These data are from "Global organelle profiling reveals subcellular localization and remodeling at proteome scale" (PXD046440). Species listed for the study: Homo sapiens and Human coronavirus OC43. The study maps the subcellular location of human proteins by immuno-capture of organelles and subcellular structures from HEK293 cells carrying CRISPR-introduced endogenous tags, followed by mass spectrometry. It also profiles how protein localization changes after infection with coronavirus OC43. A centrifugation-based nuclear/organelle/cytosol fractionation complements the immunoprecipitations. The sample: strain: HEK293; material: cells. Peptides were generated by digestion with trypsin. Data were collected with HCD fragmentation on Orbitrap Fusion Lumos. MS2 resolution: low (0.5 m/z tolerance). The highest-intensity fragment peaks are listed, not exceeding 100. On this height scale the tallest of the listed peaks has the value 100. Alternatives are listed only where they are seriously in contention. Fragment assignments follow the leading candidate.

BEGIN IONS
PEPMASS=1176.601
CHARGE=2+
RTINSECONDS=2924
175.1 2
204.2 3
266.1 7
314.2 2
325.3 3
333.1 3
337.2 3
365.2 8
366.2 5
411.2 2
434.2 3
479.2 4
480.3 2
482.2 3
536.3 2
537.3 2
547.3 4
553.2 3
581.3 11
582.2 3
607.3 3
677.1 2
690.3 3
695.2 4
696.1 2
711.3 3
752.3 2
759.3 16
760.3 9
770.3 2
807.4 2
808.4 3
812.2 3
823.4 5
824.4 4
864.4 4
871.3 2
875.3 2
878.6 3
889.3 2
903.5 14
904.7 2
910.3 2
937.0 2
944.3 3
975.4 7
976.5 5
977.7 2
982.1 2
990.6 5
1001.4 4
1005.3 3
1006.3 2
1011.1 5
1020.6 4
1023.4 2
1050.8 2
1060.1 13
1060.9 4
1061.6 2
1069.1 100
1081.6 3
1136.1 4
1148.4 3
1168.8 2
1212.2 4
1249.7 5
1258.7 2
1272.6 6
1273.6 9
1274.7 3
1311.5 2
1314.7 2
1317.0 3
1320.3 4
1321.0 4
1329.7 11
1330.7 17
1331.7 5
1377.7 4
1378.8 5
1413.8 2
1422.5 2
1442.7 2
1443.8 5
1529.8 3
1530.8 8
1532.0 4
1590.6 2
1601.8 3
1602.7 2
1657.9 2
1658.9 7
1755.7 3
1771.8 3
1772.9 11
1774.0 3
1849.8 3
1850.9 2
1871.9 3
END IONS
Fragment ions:
ion	m/z
y3+	333.1
y4+	434.2
y5+	547.3
y7+	759.3
y9+	975.4
y12+	1272.6
y13+	1329.7
y14+	1442.7
y15+	1529.8
y17+	1657.9
y18+	1771.8
b3+	314.2
b4+	411.2
b5+	482.2
b6+	581.3
b8+	752.3
b9+	823.4
b11+	1023.4
b15+	1377.7
a6+	553.2
y22-H2O++ or y22-NH3++	1060.1
b6+ isotope	582.2
y7+ isotope	760.3
y9+ isotope	976.5
Rank 1: TDPPAVNGASLGPSISEPDLTSVK [high]
Chemical formula: C101H166N26O38 | Explained intensity: 25% | Backbone bonds with an ion: 15 of 23 | Protein match: Tyrosine-protein phosphatase non-receptor type 14 (PTPN14, Q15678) | Position in protein: 794-817 | Protein's organism: Homo sapiens | Observed mass: 2351.187 Da